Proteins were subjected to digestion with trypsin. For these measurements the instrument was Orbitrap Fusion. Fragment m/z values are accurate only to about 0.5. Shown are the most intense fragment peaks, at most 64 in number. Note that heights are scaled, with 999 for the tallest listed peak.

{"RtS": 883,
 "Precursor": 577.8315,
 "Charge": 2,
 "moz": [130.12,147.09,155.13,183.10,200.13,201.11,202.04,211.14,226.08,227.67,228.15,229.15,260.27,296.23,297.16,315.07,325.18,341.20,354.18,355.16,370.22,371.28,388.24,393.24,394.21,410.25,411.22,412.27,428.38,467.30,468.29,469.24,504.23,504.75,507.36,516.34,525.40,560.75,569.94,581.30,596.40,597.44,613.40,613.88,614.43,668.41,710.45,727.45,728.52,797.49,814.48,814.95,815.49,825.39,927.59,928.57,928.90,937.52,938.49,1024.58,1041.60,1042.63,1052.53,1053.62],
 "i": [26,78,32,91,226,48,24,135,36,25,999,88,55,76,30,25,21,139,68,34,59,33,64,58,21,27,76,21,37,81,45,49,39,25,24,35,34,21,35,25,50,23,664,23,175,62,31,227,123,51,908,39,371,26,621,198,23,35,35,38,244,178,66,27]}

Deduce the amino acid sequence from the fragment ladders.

Precursor at m/z 577.8315 and 2+, hence neutral mass 1153.648 Da.

Series: y; read from: C-terminus; start: water plus a proton (19.018):
y1 147.09: +128.07 = K/Q
y2 260.27: +113.18 = L/I
y3 388.24: +127.97 = K/Q
y4 516.34: +128.10 = K/Q
y5 613.40: +97.06 = P
y6 727.45: +114.05 = N
y7 814.48: +87.03 = S
y8 927.59: +113.11 = L/I
y9 1041.60: +114.01 = N
Subtract the last y ion from the whole peptide (MH+): 113.06 = L/I

b series, N-terminal end first, starting from the mass of a proton (1.007):
b2 228.15: +227.14 = tentatively A + R, or K/Q + V, or L/I + N, order unknown
b3 341.20: +113.05 = L/I
b4 428.38: +87.18 = S

With a calculated mass of 1153.646 Da, INISNPQQLK is the matched peptide. Note that the steps do not separate L from I or K from Q.

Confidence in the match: 99%
Assigned peaks: [(147.09, "y_1"), (260.27, "y_2"), (388.24, "y_3"), (516.34, "y_4"), (613.40, "y_5"), (727.45, "y_6"), (814.48, "y_7"), (927.59, "y_8"), (1041.60, "y_9"), (228.15, "b_2"), (341.20, "b_3"), (428.38, "b_4"), (130.12, "y_1-NH3"), (370.22, "y_3-H2O"), (596.40, "y_5-NH3"), (710.45, "y_6-NH3"), (797.49, "y_7-NH3"), (1024.58, "y_9-NH3"), (211.14, "b_2-NH3"), (410.25, "b_4-H2O"), (411.22, "b_4-NH3"), (525.40, "b_5-NH3"), (200.13, "a_2"), (412.27, "b_4-NH3 M+1"), (597.44, "y_5-NH3 M+1"), (728.52, "y_6 M+1"), (928.57, "y_8 M+1"), (1042.63, "y_9 M+1")]